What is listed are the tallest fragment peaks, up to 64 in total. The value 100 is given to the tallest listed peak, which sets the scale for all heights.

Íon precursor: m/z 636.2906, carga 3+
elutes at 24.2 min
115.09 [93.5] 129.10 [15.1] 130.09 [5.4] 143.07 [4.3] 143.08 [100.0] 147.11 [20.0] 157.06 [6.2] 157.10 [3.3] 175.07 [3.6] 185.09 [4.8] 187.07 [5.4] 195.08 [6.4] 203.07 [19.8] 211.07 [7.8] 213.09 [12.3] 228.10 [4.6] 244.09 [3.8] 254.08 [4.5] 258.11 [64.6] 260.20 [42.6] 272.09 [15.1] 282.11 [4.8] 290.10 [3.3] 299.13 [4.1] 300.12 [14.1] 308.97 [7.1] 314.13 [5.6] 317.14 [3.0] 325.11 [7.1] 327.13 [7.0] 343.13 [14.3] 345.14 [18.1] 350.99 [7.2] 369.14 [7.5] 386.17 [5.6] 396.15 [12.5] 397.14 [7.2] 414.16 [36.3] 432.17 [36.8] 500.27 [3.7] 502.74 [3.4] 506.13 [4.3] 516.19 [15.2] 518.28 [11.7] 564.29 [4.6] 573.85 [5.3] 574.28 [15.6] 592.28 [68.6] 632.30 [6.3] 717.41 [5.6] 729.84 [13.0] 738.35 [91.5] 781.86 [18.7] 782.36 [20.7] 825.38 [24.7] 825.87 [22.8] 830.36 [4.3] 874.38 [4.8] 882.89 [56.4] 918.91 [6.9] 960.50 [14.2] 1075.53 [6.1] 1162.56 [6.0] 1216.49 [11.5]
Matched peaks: 147.11: y1, 260.20: y2, 518.28: y4, 717.41: y6, 960.50: y8, 1075.53: y9, 1162.56: y10, 632.30: y11++, 738.35: y13++, 781.86: y14++, 825.38: y15++, 882.89: y16++, 143.08: b2, 258.11: b3, 345.14: b4, 432.17: b5, 129.10: y1-H2O, 130.09: y1-NH3, 500.27: y4-H2O, 874.38: y16-NH3++, 327.13: b4-H2O, 414.16: b5-H2O, 115.09: a2, 317.14: a4, 157.06: int SS-H2O, 157.10: int SP-CO, 175.07: int SS, 185.09: int SP, 187.07: int AD, 203.07: int DS, 213.09: int PD, 244.09: int NE, 272.09: int DSS-H2O, 282.11: int SPD-H2O, 290.10: int DSS, 300.12: int SPD, 314.13: int PDT, 516.19: int PDTSD, 782.36: y14++ iso1
Peptide call: AADSSPDTSDNEAKEEIK [99%]
Calculated mass: 1905.8440 Da; Precursor mass error: +3.1 ppm; Share of listed intensity explained: 76%; Organism: Homo sapiens; Order not fixed by the main ion series: P6-D7, N11-E12, A13-K14

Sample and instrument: The sample was sourced from Homo sapiens. The digest was prepared with trypsin. Peptide fragmentation: HCD.